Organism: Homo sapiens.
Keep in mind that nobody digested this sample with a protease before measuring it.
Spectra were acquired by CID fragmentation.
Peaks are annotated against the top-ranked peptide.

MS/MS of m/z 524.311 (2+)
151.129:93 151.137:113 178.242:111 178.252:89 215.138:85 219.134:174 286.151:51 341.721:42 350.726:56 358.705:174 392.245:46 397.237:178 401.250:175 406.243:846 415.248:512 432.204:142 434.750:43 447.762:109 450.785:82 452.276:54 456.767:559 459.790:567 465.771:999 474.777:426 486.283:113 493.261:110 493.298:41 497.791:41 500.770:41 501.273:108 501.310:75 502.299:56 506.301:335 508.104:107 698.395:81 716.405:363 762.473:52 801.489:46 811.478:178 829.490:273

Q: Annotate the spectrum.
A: 219.13 is y2 +TV; 762.47 is y7; 459.79 is y8 2+ +R; 286.15 is b2 +ER; 501.27 is b4 +SK; 716.41 is b6 +SK; 358.71 is b6 2+; 829.49 is b7 +I; 415.25 is b7 2+; 465.77 is b8 2+ +T; 450.79 is y8-H2O 2+; 698.40 is b6-H2O; 811.48 is b7-H2O; 406.24 is b7-H2O 2+; 456.77 is b8-H2O 2+; 801.49 is a7; 215.14 is internal IT

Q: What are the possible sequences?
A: ERSKSKITV (almost certain, 99%)

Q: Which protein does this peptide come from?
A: Large ribosomal subunit protein eL22 (RPL22, P35268), residues 64 to 72.